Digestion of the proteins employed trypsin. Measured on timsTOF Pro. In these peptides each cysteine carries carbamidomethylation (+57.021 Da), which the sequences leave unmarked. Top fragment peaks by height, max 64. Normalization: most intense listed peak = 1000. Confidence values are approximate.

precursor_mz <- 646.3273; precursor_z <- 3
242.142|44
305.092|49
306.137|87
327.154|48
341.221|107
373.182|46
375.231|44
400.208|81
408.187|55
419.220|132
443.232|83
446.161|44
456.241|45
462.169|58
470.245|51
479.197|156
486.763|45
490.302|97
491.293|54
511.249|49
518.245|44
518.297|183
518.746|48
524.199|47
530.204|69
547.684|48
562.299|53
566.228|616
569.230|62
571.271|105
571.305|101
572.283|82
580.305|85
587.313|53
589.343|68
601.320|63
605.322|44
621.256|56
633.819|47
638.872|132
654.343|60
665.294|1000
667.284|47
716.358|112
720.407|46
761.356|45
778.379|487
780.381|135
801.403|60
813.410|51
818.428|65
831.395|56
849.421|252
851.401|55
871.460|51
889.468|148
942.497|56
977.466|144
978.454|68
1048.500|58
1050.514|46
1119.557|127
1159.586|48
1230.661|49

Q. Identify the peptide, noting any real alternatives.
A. GTFLVTQAAAQALVSSGCR 99%

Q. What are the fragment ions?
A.
665.294: y6
566.228: y5
778.379: y7
849.421: y8
518.297: b5
479.197: y4
889.468: b9
977.466: y9
419.220: b4
1119.557: y11
306.137: b3
818.428: b8
601.320: b6-H2O
801.403: b8-NH3
462.169: y4-NH3
1048.500: y10
831.395: y8-H2O
942.497: b10-H2O
871.460: b9-H2O
1159.586: b12
761.356: y7-NH3

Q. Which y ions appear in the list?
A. y4, y5, y6, y7, y8, y9, y10 and y11.

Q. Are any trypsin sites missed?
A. Missed cleavages: none.

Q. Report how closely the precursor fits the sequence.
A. The theoretical value, m/z 646.3352, yields a relative error of -12.2 ppm.

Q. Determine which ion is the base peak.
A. m/z 665.294 represents y6, namely the last 6 residues (VSSGCR), charge 1+.